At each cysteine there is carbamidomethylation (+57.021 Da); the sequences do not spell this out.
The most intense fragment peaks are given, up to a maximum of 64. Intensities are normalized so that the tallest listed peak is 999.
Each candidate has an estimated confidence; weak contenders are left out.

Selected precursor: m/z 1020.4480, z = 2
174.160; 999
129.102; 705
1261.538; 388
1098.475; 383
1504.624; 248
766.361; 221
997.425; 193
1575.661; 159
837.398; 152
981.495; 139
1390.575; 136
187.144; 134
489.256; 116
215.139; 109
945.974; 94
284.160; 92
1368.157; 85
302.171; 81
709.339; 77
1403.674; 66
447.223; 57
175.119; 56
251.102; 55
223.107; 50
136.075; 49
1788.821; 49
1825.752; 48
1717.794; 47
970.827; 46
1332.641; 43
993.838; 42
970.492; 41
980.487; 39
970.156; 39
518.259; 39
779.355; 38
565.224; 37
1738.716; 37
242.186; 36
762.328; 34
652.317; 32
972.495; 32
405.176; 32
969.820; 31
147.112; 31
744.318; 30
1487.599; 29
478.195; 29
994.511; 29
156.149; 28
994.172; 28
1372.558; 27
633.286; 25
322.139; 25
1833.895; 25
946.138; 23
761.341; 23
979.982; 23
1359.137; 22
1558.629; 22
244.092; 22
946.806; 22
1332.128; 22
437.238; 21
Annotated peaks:
  175.119 y1 +R
  489.256 y3 +WQ
  652.317 y4 +Y
  709.339 y5 +G
  766.361 y6 +G
  837.398 y7 +A
  997.425 y8 +C
  1098.475 y9 +T
  1261.538 y10 +Y
  1390.575 y11 +E
  1504.624 y12 +N
  1575.661 y13 +A
  1738.716 y14 +Y
  1825.752 y15 +S
  215.139 b2 +TL
  302.171 b3 +S
  779.355 b7
  1372.558 y11-H2O
  1487.599 y12-NH3
  1558.629 y13-NH3
  284.160 b3-H2O
  447.223 b4-H2O
  518.259 b5-H2O
  633.286 b6-NH3
  761.341 b7-H2O
  762.328 b7-NH3
  187.144 a2
  223.107 internal SY-CO
  244.092 internal NE
  251.102 internal SY
  322.139 internal SYA
  478.195 internal YANE
  136.075 Imm-Y
Match: TLSYANEYTCAGGYWQR (99%)
Modified residues: only the fixed ones | Formula: C90H126N24O29S | Error: -1.4 ppm | Intensity explained: 52% | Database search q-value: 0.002 | From protein: Agglutinin-like protein 3 (ALS3, Q59L12) | Location: 289-305 | Neutral mass: 2038.881 Da

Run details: The sample was obtained from Candida albicans. Biofilm EVs (20 µg protein) lysed in SDS with sonication, TCA precipitated, SP3 bead cleanup, DTT/IAA, Trypsin/Lys-C digestion; nanoLC (PepMap C18) coupled to Q Exactive, data-dependent MS/MS, Mascot search against Swiss-Prot Fungi. Experimental condition: strain: SC5314; material: biofilm-derived extracellular vesicles; medium: RPMI 1640 with HEPES; time: 48 h biofilm growth. enzyme=trypsin. Instrument | Q Exactive HF.